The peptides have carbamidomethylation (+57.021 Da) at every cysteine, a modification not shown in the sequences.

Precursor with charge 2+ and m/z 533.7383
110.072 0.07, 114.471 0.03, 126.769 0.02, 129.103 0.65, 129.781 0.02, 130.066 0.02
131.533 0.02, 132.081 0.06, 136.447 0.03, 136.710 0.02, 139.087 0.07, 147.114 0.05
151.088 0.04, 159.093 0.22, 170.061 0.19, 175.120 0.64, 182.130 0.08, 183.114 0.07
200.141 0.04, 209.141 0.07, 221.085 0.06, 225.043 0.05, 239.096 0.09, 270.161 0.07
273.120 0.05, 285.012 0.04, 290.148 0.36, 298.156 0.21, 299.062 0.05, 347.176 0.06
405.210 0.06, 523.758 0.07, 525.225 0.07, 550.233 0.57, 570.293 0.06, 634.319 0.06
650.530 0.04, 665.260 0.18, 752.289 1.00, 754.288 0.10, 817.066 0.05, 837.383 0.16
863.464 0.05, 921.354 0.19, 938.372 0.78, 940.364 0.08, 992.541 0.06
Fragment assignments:
y1: 175.120
y2: 290.148
y4: 550.233
y5: 665.260
y6: 752.289
y7: 938.372
y2-NH3: 273.120
y7-NH3: 921.354
b2-NH3: 298.156
prec-NH3++: 525.225
imm(W): 159.093
Proposed sequence: KWSDMEDR - 99%
Mods: none; Formula: C44H67N13O16S; Calculated mass: 1065.4549 Da; Mass error: +6.7 ppm; Share of listed intensity explained: 60%; Precursor neutral mass: 1065.462 Da; Residues the ladder does not order: M5-E6

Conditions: Sample origin: Homo sapiens. Ions fragmented via HCD.